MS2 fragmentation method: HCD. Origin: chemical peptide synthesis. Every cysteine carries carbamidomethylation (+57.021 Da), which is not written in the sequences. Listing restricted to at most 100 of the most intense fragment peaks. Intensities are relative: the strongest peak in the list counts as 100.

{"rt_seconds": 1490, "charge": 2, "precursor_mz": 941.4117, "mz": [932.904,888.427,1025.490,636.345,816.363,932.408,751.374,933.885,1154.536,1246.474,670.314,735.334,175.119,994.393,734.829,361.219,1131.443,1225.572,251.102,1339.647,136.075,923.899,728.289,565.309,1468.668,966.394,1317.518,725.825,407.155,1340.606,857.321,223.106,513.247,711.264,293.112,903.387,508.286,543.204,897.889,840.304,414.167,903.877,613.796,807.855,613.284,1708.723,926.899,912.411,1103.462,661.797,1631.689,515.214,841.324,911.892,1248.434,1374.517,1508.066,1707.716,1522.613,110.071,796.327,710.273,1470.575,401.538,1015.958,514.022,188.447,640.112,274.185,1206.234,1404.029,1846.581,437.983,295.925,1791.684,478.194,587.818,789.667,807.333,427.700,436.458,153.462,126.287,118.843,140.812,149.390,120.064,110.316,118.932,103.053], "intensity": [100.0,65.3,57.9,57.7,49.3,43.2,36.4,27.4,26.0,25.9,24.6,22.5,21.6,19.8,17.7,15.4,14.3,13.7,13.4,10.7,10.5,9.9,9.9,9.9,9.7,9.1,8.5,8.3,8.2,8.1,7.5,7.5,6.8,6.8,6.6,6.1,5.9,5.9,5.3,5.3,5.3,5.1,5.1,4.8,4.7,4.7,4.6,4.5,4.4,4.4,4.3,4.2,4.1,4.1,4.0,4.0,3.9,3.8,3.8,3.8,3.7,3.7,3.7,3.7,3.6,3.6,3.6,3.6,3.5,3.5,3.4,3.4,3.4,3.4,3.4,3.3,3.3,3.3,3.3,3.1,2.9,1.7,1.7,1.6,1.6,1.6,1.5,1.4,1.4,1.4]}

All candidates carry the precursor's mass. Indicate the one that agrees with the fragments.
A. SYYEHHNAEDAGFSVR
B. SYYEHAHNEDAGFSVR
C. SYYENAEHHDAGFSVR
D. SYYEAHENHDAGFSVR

Selected: C, SYYENAEHHDAGFSVR. Series b and y, matched ions: 21 for A, 21 for B, 30 for C and 23 for D.

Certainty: confident
Assignments: 175.119 y(1)+ | 274.185 y(2)+ | 361.219 y(3)+ | 508.286 y(4)+ | 565.309 y(5)+ | 636.345 y(6)+ | 751.374 y(7)+ | 888.427 y(8)+ | 1025.490 y(9)+ | 513.247 y(9)++ | 1154.536 y(10)+ | 1225.572 y(11)+ | 613.284 y(11)++ | 670.314 y(12)++ | 1468.668 y(13)+ | 734.829 y(13)++ | 1631.689 y(14)+ | 816.363 y(14)++ | 897.889 y(15)++ | 251.102 b(2)+ | 414.167 b(3)+ | 543.204 b(4)+ | 728.289 b(6)+ | 857.321 b(7)+ | 994.393 b(8)+ | 1131.443 b(9)+ | 1246.474 b(10)+ | 1317.518 b(11)+ | 1374.517 b(12)+ | 1707.716 b(15)+ | 661.797 y(12)-NH3++ | 725.825 y(13)-H2O++ | 807.855 y(14)-NH3++ | 710.273 b(6)-H2O+ | 711.264 b(6)-NH3+ | 840.304 b(7)-NH3+ | 223.106 a(2)+ | 515.214 a(4)+ | 966.394 a(8)+ | 932.408 p-H2O++ | 932.904 p-NH3++ | 293.112 internal-YE | 407.155 internal-YEN | 478.194 internal-YENA | 110.071 H immonium | 136.075 Y immonium | 735.334 y(13)++ M+1 | 1708.723 b(15)+ M+1